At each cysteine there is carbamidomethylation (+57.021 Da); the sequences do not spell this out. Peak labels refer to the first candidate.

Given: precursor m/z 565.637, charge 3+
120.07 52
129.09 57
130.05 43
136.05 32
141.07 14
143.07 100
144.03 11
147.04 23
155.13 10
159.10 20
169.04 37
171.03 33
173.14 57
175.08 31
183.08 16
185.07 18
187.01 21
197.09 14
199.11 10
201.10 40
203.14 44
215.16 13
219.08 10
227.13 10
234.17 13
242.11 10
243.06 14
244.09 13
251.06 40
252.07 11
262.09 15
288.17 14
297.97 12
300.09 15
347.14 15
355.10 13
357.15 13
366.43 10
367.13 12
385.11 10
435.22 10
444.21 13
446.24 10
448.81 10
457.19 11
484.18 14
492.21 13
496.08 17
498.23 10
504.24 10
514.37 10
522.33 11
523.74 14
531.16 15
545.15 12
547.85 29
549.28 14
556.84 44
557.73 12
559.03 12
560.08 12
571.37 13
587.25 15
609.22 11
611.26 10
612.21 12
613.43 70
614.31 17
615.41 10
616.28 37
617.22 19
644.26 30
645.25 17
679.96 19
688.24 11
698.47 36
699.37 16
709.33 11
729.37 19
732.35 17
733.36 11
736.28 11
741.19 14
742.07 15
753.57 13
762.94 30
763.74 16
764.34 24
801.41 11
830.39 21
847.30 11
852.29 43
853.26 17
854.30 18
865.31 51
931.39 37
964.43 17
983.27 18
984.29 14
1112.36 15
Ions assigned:
129.09: y1-H2O+
143.07: a2+
147.04: y1+
171.03: b2+
300.09: b3+
355.10: y3+
357.15: b4+
484.18: y4+
492.21: y8++
556.84: y9++
612.21: y5+
613.43: y10++
698.47: y12++
741.19: y6+
762.94: y13++
First choice: GLEGIIEEIEKEHAK
Posterior probability: 99%
Alternative assignments: nothing close
PTMs: none
Share of listed intensity explained: 24%
Cleavages seen: 11 of 14
Precursor neutral mass: 1693.889 Da
Order not shown by the fragments: G1-L2, E8-I9, H13-A14

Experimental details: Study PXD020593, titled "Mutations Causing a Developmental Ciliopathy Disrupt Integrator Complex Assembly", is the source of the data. Species listed for the study: Drosophila melanogaster and Homo sapiens. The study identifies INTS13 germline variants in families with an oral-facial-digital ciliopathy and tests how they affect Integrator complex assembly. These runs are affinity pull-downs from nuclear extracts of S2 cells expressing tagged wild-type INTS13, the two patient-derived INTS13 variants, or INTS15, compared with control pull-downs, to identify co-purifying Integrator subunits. Conditions of this sample: strain: S2. enzyme=trypsin. MS/MS acquired on Orbitrap Fusion. Expect fragment mass errors of up to 0.5 m/z.